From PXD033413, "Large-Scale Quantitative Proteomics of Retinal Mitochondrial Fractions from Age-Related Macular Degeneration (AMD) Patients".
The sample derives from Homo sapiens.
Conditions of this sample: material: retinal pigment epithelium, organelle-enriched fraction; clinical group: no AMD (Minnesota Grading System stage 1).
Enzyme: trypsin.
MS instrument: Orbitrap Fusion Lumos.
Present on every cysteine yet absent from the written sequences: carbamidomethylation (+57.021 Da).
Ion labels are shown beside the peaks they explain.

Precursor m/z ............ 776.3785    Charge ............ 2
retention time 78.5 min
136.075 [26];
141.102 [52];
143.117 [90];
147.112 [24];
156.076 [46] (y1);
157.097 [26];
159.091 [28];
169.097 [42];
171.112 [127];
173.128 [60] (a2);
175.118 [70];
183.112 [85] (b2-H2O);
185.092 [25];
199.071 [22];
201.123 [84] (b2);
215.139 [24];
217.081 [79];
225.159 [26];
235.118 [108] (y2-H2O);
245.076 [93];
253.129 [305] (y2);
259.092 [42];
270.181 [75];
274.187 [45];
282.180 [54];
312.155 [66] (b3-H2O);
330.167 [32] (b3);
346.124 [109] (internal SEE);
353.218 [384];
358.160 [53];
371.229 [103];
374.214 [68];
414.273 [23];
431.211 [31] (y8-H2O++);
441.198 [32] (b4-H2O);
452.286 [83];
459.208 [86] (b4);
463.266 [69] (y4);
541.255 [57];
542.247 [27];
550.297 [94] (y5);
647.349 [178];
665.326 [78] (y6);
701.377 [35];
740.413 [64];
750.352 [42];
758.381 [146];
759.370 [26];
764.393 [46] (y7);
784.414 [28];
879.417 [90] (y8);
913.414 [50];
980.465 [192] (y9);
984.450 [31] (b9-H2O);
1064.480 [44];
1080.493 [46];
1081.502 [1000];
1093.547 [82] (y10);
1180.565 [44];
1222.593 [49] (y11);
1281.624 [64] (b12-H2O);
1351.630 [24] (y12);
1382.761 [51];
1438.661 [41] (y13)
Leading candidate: ISEELTDVDSPLPH - 99%
Molecular formula: C67H106N16O26
From protein: Ermin (ERMN, Q8TAM6)
Protein positions: 29-42
Neutral mass: 1550.742 Da